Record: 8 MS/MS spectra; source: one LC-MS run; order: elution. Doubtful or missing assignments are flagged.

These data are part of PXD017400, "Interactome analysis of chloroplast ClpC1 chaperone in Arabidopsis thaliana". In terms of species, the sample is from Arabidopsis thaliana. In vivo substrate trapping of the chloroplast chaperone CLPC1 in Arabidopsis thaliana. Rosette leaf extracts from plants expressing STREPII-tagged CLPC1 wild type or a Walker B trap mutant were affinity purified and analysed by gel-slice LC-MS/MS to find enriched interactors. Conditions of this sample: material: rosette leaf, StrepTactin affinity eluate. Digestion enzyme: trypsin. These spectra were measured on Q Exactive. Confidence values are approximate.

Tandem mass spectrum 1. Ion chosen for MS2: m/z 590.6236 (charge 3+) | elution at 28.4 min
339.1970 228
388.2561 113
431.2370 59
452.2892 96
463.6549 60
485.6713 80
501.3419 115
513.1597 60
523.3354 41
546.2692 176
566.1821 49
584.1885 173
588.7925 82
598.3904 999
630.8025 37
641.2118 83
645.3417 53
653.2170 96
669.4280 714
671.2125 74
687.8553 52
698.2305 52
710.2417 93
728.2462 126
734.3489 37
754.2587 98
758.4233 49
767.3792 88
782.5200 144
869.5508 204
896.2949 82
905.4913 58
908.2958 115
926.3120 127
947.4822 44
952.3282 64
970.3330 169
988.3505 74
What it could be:
* ASASGDASTESIAPLQLK with an aluminium ion in place of three protons (+23.958 Da) (unlocalised) - 0.90
Ions assigned: y3 (388.26), y4 (501.34), y5 (598.39), y6 (669.43), y7 (782.52), y8 (869.55), b6 (513.16), b7 (584.19), b8 (671.21), b11 (988.35), b7-H2O (566.18), b8-H2O (653.22), b9-H2O (754.26), b11-H2O (970.33), int(PLQL) (452.29)

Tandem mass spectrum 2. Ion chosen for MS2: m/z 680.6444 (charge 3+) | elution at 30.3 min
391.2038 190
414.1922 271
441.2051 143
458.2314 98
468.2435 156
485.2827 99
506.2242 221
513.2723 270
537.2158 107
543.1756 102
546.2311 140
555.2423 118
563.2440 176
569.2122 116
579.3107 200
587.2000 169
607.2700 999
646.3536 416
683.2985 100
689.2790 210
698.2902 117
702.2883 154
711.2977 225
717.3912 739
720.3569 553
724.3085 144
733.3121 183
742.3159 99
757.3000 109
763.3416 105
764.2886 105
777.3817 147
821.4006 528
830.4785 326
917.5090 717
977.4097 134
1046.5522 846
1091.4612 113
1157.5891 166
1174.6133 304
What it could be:
* ADLNVPLDDNQTITDDTR with an aluminium ion in place of three protons (+23.958 Da); the site is not settled - 0.40
* anything else - 0.60
Ions assigned: y4 (506.22), y5 (607.27), y6 (720.36), y7 (821.40), b4 (414.19), b5 (513.27), b9 (977.41), b10 (1091.46)

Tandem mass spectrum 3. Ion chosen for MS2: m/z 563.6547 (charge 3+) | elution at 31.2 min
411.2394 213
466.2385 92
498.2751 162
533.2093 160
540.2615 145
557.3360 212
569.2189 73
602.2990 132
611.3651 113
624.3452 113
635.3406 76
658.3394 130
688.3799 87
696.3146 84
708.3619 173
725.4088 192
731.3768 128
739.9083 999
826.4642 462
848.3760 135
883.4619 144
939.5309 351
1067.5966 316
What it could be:
* PIPGSGLQLTNISHVR - 0.99
Chemical formula: C74H125N23O22
Monoisotopic mass: 1687.9370 Da
Ions assigned: y3 (411.24), y4 (498.28), y5 (611.37), y6 (725.41), y7 (826.46), y8 (939.53), y9 (1067.60), y14 2+ (739.91)

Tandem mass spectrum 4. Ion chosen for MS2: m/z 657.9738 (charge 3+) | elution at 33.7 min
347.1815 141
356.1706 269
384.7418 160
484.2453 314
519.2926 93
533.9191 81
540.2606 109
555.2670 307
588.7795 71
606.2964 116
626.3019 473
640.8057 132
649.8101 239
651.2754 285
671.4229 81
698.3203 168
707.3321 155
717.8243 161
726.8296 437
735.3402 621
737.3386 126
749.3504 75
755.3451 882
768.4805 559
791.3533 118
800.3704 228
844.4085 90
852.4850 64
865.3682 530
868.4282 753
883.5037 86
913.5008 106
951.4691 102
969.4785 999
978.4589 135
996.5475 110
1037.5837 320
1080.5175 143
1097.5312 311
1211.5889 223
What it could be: not identified

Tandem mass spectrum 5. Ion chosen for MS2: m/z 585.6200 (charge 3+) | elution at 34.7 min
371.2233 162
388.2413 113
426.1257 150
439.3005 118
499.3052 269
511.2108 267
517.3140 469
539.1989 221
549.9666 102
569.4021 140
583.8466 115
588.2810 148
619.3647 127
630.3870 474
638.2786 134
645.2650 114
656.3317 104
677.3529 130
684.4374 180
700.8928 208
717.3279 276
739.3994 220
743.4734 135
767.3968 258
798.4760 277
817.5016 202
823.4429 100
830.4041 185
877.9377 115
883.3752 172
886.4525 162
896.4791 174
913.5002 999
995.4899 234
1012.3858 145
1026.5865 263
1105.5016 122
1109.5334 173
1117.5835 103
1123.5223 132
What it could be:
* SAGADIVGSDDLIEQIK plus an aluminium ion in place of three protons (+23.958 Da), site not determined - 0.40
* anything else - 0.60
Ions assigned: y5 (630.39), y6 (743.47), y10 (1117.58), b5 (426.13), b7 (638.28), b11 (1012.39)

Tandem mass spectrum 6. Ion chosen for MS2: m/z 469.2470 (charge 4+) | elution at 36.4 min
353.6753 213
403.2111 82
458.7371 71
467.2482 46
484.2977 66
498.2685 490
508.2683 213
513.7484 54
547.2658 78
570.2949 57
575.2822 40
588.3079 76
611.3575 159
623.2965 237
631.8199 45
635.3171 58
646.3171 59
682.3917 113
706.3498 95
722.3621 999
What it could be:
* LELQQSLEQVALPEPR and an aluminium ion in place of three protons (+23.958 Da), position not fixed by the fragments - 0.40
* anything else - 0.60
Ions assigned: y5 (635.32), y6 (706.35), y6 2+ (353.68), y7 2+ (403.21), y8 2+ (467.25), y10 2+ (588.31), y11 2+ (631.82), y11-NH3 2+ (623.30)

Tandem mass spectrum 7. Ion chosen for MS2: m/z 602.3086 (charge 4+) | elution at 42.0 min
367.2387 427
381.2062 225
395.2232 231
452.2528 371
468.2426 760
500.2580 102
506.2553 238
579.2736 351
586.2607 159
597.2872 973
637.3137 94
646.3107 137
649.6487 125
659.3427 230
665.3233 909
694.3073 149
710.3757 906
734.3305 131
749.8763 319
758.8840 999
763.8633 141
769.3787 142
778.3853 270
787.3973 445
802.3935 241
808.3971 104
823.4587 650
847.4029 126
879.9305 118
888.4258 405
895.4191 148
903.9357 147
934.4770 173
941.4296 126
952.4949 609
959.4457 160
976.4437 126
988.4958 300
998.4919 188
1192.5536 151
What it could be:
* ELAVGLGYSPLDSKELLESFSK plus an aluminium ion in place of three protons (+23.958 Da), site not determined - 0.40
* anything else - 0.60
Ions assigned: y3 (381.21), y4 (468.24), y5 (597.29), y6 (710.38), y7 (823.46), y8 (952.49), y13 2+ (758.88), y13 3+ (506.26), y14 2+ (802.39), y17 3+ (646.31), y18 3+ (665.32), y5-H2O (579.27), y8-H2O (934.48), y13-H2O 2+ (749.88), y16-NH3 2+ (903.94), y18-H2O 2+ (988.50), b4-H2O (395.22), b5-H2O (452.25)

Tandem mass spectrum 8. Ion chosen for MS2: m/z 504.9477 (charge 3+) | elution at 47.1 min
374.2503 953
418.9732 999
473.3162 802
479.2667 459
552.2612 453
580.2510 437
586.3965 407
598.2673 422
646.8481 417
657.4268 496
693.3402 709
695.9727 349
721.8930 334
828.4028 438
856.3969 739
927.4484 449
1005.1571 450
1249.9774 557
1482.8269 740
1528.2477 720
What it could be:
* ALEEILYALVVQK + an aluminium ion in place of three protons (+23.958 Da) (site open) - 0.40
* anything else - 0.60
Ions assigned: y4 (473.32), y5 (586.40), y6 (657.43), b5 (580.25), b6 (693.34), b7 (856.40), b8 (927.45), a5 (552.26), a7 (828.40)